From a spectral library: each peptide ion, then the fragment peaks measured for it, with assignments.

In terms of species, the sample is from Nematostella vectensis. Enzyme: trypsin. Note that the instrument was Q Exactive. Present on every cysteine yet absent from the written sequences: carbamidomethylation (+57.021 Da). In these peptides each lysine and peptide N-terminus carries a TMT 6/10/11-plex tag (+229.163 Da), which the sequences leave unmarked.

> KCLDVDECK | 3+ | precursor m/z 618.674
[110.071,0.09]
[133.043,0.03] [immonium C(cam)]
[140.047,0.03]
[158.135,0.07]
[175.118,0.07]
[176.159,0.15]
[188.159,0.07]
[218.149,0.02]
[230.169,0.53] [whole tag]
[294.216,0.05] [b1 2+]
[331.217,0.04]
[345.196,0.03]
[376.274,0.18] [y1]
[379.176,0.03]
[388.238,0.03]
[414.254,0.03]
[432.264,0.15]
[487.786,0.08]
[490.208,0.02]
[523.824,0.03]
[536.305,0.16] [y2]
[559.431,0.07] [a1]
[587.425,0.04] [b1]
[590.349,0.09]
[594.833,0.03]
[647.336,0.04] [y3-H2O]
[665.346,0.23] [y3]
[719.460,0.07] [a2]
[722.313,0.02]
[747.456,0.10] [b2]
[780.373,0.18] [y4]
[817.440,0.06]
[818.439,0.13]
[832.545,0.16] [a3]
[839.434,0.02]
[847.940,0.02]
[860.539,0.07] [b3]
[879.441,0.22] [y5]
[903.582,0.05]
[975.567,1.00] [b4]
[994.467,0.09] [y6]
[1031.534,0.04]
[1032.531,0.08]
[1074.634,0.08] [b5]
[1078.582,0.04]
[1091.641,0.02]
[1107.552,0.03] [y7]
[1189.661,0.48] [b6]
[1235.670,0.21]
[1267.583,0.05] [y8]
[1290.710,0.03] [a7]
[1318.702,0.12] [b7]
[1450.739,0.04] [a8]
[1467.709,0.03]
[1478.734,0.03] [b8]
[1496.743,0.07]
[1521.722,0.04]
[1537.748,0.07]
[1539.745,0.14]
[1624.836,0.09]
[1678.854,0.09]
[1695.873,0.52]
[1762.994,0.04]
[1835.987,0.09]
P(correct): 99%

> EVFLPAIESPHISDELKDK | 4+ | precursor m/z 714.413
[102.055,0.08] [immonium E]
[110.071,0.25] [immonium H]
[120.081,0.13] [immonium F]
[136.075,0.04]
[141.102,0.07] [int(PA-CO)]
[158.135,0.06]
[166.060,0.10]
[169.097,0.21] [int(PA)]
[175.118,0.05]
[176.159,0.10]
[188.159,0.04]
[207.123,0.13] [int(PH-CO)]
[223.154,0.12] [int(HI-CO)]
[230.169,0.32] [whole tag]
[235.118,0.37] [int(PH)]
[243.133,0.06] [int(IE)]
[251.149,0.09] [int(HI)]
[254.186,0.04]
[282.180,0.09] [int(LPA)]
[304.139,0.05] [int(SPH-H2O)]
[322.150,0.06] [int(SPH)]
[331.217,0.04] [a1]
[348.202,0.05] [int(PHI)]
[376.274,0.34] [y1]
[411.222,0.10] [int(PAIE)]
[424.782,0.05] [y3 2+]
[458.280,0.18] [b2]
[491.301,0.06] [y2]
[498.255,0.04] [int(PAIES)]
[605.347,0.57] [b3]
[646.374,0.04]
[690.436,0.08] [a4]
[702.916,0.04]
[717.415,0.12]
[718.431,1.00] [b4]
[815.485,0.22] [b5]
[858.526,0.05] [a6]
[886.521,0.66] [b6]
[899.505,0.04]
[917.470,0.06]
[961.642,0.12] [y4]
[999.606,0.16] [b7]
[1090.684,0.23] [y5]
[1128.648,0.08] [b8]
[1134.611,0.04]
[1135.612,0.09]
[1197.656,0.05]
[1205.712,0.11] [y6]
[1215.677,0.09] [b9]
[1248.697,0.06] [y18 2+]
[1292.741,0.79] [y7]
[1405.824,0.70] [y8]
[1449.788,0.09] [b11]
[1482.809,0.11]
[1542.884,0.61] [y9]
[1639.936,0.55] [y10]
[1726.968,0.25] [y11]
[1838.005,0.09] [y12-H2O]
[1856.011,0.10] [y12]
[1969.097,0.06] [y13]
[2040.136,0.05] [y14]
[2137.187,0.14] [y15]
[2697.496,0.12]
[2836.615,0.04]
P(correct): 99%

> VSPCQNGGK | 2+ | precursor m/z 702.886
[100.099,0.02]
[133.042,0.05] [immonium C(cam)]
[138.054,0.02]
[140.047,0.10]
[157.097,0.03] [int(SP-CO)]
[164.047,0.02]
[168.065,0.03]
[173.149,0.03]
[175.156,0.07]
[185.091,0.02] [int(SP)]
[186.152,0.02]
[188.159,0.07]
[229.166,0.02]
[230.095,0.02] [int(PC-CO)]
[230.169,1.00] [whole tag]
[258.090,0.06] [int(PC)]
[289.095,0.02] [int(CQ)]
[301.242,0.45] [a1]
[307.104,0.02]
[329.237,0.62] [b1]
[355.193,0.03]
[372.279,0.03]
[376.274,0.12] [y1]
[386.147,0.03] [int(PCQ)]
[386.258,0.03]
[388.274,0.11] [a2]
[398.259,0.04] [b2-H2O]
[416.269,0.54] [b2]
[433.295,0.09] [y2]
[486.740,0.02] [y7-NH3 2+]
[490.316,0.23] [y3]
[495.253,0.08] [y7 2+]
[538.770,0.06] [y8 2+]
[587.333,0.04] [y4-NH3]
[604.359,0.21] [y4]
[645.356,0.04] [a4]
[657.380,0.03]
[673.350,0.05] [b4]
[687.879,0.04]
[693.879,0.09] [parent-H2O 2+]
[714.407,0.02]
[715.389,0.06] [y5-NH3]
[732.417,0.10] [y5]
[773.414,0.03] [a5]
[801.408,0.05] [b5]
[815.348,0.02]
[832.375,0.06]
[887.458,0.02] [a6]
[892.447,0.11] [y6]
[915.451,0.07] [b6]
[919.405,0.05]
[972.472,0.07] [b7]
[989.500,0.50] [y7]
[1029.495,0.03] [b8]
[1046.520,0.02]
[1058.521,0.02] [y8-H2O]
[1076.531,0.44] [y8]
[1175.599,0.10]
[1217.617,0.02]
[1229.619,0.04]
[1230.611,0.08]
[1246.637,0.04]
[1247.637,0.60]
[1387.735,0.18]
P(correct): 99%

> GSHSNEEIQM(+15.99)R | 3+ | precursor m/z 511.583
[100.087,0.02]
[102.055,0.04] [immonium E]
[110.071,0.15] [immonium H]
[111.055,0.02]
[112.087,0.05] [immonium R-NH3]
[115.086,0.02]
[133.043,0.05]
[140.081,0.03]
[158.092,0.05] [y1-NH3]
[175.118,0.12] [y1]
[176.159,0.02]
[212.138,0.02]
[230.169,0.09] [whole tag]
[233.141,0.04]
[248.180,0.03]
[258.155,0.03] [y2-CH4SO]
[272.171,0.05]
[276.657,0.04]
[287.191,0.02] [b1]
[290.654,0.07] [b4-H2O 2+]
[346.228,0.03] [a2]
[373.238,0.02]
[374.223,0.11] [b2]
[386.213,0.07] [y3-CH4SO]
[388.215,0.04]
[432.201,0.06] [y3-H2O]
[450.212,0.02] [y3]
[461.236,0.04]
[483.286,0.42] [a3]
[493.809,0.02]
[499.297,0.09] [y4-CH4SO]
[509.281,0.12]
[562.283,0.02]
[570.318,0.06] [a4]
[590.279,0.09]
[598.312,0.11] [b4]
[610.328,0.02]
[620.307,0.02]
[628.339,0.09] [y5-CH4SO]
[666.349,0.03]
[684.360,0.03] [a5]
[694.345,0.07] [b5-H2O]
[712.355,0.09] [b5]
[722.315,0.05]
[739.371,0.03]
[750.309,0.07]
[757.380,0.06] [y6-CH4SO]
[813.403,0.02] [a6]
[823.387,0.03] [b6-H2O]
[841.397,0.08] [b6]
[846.321,0.02]
[863.345,0.04]
[864.343,0.29]
[871.423,0.06] [y7-CH4SO]
[923.515,0.04]
[925.419,0.04]
[952.430,0.03] [b7-H2O]
[957.527,0.04]
[958.455,0.04] [y8-CH4SO]
[970.439,0.08] [b7]
[1021.473,1.00]
[1021.638,0.05]
[1433.693,0.03]
[1450.719,0.05]
P(correct): 99%

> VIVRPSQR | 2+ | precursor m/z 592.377
[112.087,0.07] [immonium R-NH3]
[115.086,0.02]
[147.076,0.01]
[157.108,0.04] [y1-H2O]
[158.135,0.05]
[175.118,0.22] [y1]
[176.159,0.06]
[188.159,0.03]
[230.169,0.23] [whole tag]
[242.133,0.02]
[252.134,0.02]
[301.242,0.09] [a1]
[303.176,0.02] [y2]
[313.149,0.02] [int(PSQ)]
[329.237,0.14] [b1]
[331.160,0.02]
[349.249,0.03] [b4 2+]
[427.228,0.02]
[428.259,0.01] [y7 2+]
[441.291,0.02] [b6 2+]
[442.321,0.10] [b2]
[450.296,0.06]
[470.234,0.04] [y4-NH3]
[487.261,0.10] [y4]
[541.389,0.06] [b3]
[558.416,0.01]
[560.332,0.02]
[583.370,0.18] [parent-H2O 2+]
[626.334,0.01] [y5-NH3]
[655.468,0.04]
[680.463,0.09] [b4-NH3]
[697.489,0.04] [b4]
[699.412,0.03]
[725.402,0.02] [y6-NH3]
[742.427,0.02] [y6]
[795.478,0.02]
[798.479,0.02]
[813.493,0.02]
[838.486,0.05] [y7-NH3]
[852.499,0.02]
[855.512,0.04] [y7]
[864.546,0.02] [b6-NH3]
[869.517,0.04]
[870.514,0.12]
[937.553,0.02]
[954.580,0.02]
[965.585,0.02]
[966.581,0.07]
[981.639,0.08]
[983.593,0.02]
[984.591,0.04]
[991.565,0.01]
[1008.592,0.10]
[1025.615,0.05]
[1026.611,0.11]
[1027.642,0.89]
[1105.700,0.03]
[1123.710,0.40]
[1135.719,0.02]
[1138.724,0.02]
[1141.721,0.25]
[1148.705,0.05]
[1153.731,0.03]
[1166.717,1.00]
P(correct): 99%